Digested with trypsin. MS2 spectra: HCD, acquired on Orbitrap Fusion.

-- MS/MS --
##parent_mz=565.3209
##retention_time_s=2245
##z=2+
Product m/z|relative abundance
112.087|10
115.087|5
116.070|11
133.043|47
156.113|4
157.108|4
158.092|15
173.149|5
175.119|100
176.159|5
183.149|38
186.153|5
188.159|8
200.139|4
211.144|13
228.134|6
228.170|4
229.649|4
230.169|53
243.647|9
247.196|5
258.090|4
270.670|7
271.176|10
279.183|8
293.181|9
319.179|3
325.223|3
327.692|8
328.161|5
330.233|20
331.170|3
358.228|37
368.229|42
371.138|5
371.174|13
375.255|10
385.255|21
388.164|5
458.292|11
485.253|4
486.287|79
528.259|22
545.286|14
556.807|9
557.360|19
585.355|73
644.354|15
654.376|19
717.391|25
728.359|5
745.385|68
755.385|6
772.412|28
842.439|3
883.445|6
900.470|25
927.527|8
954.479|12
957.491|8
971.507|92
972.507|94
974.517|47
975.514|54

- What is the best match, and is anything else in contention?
  * (+229.16)-QQVC(+57.02)PIR (99%)

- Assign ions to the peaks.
  y(1) (175.119) | y(3) (385.255) | y(4) (545.286) | y(5) (644.354) | y(6) (772.412) | b(1) (358.228) | b(2) (486.287) | b(3) (585.355) | b(4) (745.385) | b(5) (842.439) | y(1)-H2O (157.108) | y(1)-NH3 (158.092) | y(2)-NH3 (271.176) | y(3)-NH3 (368.229) | y(4)-NH3 (528.259) | y(6)-NH3 (755.385) | b(4)-NH3 (728.359) | a(1) (330.233) | a(2) (458.292) | a(3) (557.360) | a(4) (717.391) | prec-NH3++ (556.807) | PI-CO internal (183.149) | QV-CO internal (200.139) | PI internal (211.144) | QV internal (228.134) | C(+57.02)P internal (258.090) | C(+57.02)PI internal (371.174) | QVC(+57.02) internal (388.164) | R-NH3 immonium (112.087) | C(cam) immonium (133.043) | intact tag (230.169)

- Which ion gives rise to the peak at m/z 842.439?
  Assignment for m/z 842.439: b(5), i.e. the first 5 residues (QQVCP), charge 1+.

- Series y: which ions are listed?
  y1, y3, y4, y5 and y6.

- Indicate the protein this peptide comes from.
  ATP-binding cassette sub-family F member 2 (Dmel\CG9281, Q9VXR5), residues 499 to 505; number of other genes with the same peptide: 1.